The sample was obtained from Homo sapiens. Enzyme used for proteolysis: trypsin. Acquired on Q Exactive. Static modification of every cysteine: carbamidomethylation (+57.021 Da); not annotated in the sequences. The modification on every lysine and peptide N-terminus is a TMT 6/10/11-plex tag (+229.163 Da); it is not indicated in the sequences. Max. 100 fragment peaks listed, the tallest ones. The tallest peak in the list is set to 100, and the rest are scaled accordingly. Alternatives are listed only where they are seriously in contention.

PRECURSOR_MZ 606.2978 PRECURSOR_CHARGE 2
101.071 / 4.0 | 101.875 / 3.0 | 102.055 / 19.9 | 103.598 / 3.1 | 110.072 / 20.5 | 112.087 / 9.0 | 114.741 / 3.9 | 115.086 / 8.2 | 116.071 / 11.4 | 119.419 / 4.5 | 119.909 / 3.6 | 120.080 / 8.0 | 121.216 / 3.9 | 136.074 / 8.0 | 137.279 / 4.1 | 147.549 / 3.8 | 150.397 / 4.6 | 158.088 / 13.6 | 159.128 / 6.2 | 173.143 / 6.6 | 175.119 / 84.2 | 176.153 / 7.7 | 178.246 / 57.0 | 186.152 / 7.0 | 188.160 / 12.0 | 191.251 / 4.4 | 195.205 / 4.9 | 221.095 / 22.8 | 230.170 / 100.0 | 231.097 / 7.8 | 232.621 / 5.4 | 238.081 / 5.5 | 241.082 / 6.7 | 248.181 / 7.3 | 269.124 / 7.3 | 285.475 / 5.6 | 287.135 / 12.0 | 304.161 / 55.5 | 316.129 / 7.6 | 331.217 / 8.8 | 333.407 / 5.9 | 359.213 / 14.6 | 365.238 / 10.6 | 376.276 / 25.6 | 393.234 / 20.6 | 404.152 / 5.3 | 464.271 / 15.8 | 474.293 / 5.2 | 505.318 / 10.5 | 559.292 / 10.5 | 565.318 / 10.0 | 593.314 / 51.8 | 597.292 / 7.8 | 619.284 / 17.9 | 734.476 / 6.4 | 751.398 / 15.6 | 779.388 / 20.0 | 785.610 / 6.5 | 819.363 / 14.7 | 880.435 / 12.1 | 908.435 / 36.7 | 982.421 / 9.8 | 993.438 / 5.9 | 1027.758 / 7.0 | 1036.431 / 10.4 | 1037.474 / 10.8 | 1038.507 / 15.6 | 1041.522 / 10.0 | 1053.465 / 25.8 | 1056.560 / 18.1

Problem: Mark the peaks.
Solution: 175.119 y1 +R, 304.161 y2 +E, 619.284 y4 +WE, 819.363 y6 +AE, 393.234 b1 +Y, 464.271 b2 +A, 593.314 b3 +E, 779.388 b4 +W, 908.435 b5 +E, 1037.474 b6 +E, 287.135 y2-NH3, 365.238 a1, 565.318 a3, 751.398 a4, 880.435 a5, 597.292 precursor-H2O++, 102.055 Imm-E, 112.087 Imm-R-NH3, 136.074 Imm-Y, 230.170 whole tag

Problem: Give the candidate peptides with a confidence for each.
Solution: YAEWEER
Probability correct: 99%

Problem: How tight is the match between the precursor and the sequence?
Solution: m/z (calc) = 606.2983; error = -0.9 ppm.

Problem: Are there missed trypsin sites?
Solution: Zero missed sites.